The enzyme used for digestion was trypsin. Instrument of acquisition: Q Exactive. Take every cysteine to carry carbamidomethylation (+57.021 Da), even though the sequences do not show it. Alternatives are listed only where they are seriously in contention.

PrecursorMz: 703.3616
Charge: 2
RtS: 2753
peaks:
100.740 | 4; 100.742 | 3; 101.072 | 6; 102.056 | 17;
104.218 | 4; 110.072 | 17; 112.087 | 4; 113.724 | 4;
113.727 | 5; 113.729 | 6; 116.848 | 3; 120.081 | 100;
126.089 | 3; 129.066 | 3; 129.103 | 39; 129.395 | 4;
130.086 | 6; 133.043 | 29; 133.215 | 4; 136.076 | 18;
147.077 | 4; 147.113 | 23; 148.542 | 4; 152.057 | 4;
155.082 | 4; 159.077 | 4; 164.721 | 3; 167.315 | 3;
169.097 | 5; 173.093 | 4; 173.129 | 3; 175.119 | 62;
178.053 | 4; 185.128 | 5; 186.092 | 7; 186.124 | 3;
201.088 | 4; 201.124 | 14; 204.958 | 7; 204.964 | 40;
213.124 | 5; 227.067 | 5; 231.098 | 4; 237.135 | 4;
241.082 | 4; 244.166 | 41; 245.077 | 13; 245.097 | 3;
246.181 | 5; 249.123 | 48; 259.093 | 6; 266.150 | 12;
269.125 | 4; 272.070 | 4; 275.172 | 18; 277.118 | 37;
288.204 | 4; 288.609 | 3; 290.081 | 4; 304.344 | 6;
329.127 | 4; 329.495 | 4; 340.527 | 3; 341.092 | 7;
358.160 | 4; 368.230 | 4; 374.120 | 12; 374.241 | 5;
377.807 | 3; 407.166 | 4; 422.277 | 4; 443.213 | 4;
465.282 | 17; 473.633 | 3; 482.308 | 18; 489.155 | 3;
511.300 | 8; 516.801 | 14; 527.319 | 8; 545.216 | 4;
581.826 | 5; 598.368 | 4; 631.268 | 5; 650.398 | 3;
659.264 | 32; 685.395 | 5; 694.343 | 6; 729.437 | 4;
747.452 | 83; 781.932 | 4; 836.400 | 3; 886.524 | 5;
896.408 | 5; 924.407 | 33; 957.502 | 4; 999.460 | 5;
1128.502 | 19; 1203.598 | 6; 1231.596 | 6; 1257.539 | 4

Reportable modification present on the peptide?
Yes: acetylation on the N-terminus.

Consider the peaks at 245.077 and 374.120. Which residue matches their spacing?
The residue mass of glutamate (E) is 129.043, which matches the gap of 129.043.

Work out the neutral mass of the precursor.
First m/z − 1.00728, then × 2: 1404.709 Da.

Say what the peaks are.
  175.12 y1
  288.20 y2
  482.31 y4
  650.40 y6
  747.45 y7
  516.80 y9(2+)
  245.08 b2
  374.12 b3
  659.26 b5
  924.41 b8
  1231.60 b11
  368.23 y3-NH3
  465.28 y4-NH3
  886.52 y8-NH3
  227.07 b2-H2O
  102.06 a1
  631.27 a5
  896.41 a8
  1203.60 a11
  266.15 internal-PPA
  112.09 Imm-R-NH3

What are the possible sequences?
(ac)-SDEERPPAPPIR (0.90)